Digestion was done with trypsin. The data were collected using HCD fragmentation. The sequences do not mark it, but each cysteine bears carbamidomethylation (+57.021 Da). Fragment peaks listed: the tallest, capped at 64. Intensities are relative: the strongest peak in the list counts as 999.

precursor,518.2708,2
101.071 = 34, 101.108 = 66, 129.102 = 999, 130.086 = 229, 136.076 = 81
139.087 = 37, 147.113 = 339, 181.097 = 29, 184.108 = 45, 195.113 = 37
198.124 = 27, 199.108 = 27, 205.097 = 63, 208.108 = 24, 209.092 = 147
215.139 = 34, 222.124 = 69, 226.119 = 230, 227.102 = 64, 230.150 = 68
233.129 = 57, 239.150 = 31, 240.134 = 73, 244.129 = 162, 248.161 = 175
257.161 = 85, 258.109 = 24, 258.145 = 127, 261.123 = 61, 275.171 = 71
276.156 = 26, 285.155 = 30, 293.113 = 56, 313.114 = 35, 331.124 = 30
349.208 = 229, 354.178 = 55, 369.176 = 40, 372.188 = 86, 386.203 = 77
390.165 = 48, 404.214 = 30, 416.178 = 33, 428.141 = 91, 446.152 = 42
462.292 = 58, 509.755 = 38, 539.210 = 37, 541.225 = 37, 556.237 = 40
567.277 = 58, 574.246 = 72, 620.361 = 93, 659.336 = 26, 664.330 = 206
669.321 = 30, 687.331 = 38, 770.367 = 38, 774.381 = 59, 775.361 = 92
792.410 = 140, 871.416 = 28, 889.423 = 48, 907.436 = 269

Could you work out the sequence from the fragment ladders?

A precursor at m/z 518.2708 with charge 2+ means a neutral mass of 1034.527 Da.

y series read C-terminus first; origin at water plus a proton (19.018):
y1 147.113: +128.095 = K
y2 248.161: +101.048 = T
y3 349.208: +101.047 = T
y4 462.292: +113.084 = L/I
y6 620.361: +158.069 = a gap that fits A + S, or G + T (order open)
y8 792.410: +172.049 = a gap that fits D + G (order open)
y9 907.436: +115.026 = D
Between the last y ion and the whole peptide (MH+): 128.10 = K

b ions in order from the N-terminus, measured from a proton (1.007):
b2 244.129: +243.122 = a gap that fits D + K, or R + S (order open)
b4 416.178: +172.049 = a gap that fits D + G (order open)
b6 574.246: +158.068 = a gap that fits A + S, or G + T (order open)
b7 687.331: +113.085 = L/I
b9 889.423: +202.092 = a gap that fits A + M, or T + T (order open)
Gap from the last b ion to MH+ - H2O: 128.10 = K

Result: KD[172.049][158.068]LTTK, incomplete where a mass is shown. Mass does not tell L from I, so L stands for either.

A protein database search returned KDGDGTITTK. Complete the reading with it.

172.049: GD, 172.048 by calculation
158.068: GT, 158.069 by calculation
The peptide's calculated mass is 1034.524 Da.

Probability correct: 99%
Marked peaks:
  147.11 y1
  248.16 y2
  349.21 y3
  462.29 y4
  620.36 y6
  792.41 y8
  907.44 y9
  244.13 b2
  416.18 b4
  574.25 b6
  687.33 b7
  889.42 b9
  129.10 y1-H2O
  130.09 y1-NH3
  230.15 y2-H2O
  226.12 b2-H2O
  227.10 b2-NH3
  556.24 b6-H2O
  669.32 b7-H2O
  770.37 b8-H2O
  871.42 b9-H2O
  101.11 a1
  659.34 a7
  509.76 precursor-NH3^2
  215.14 TI internal
  331.12 GDGT internal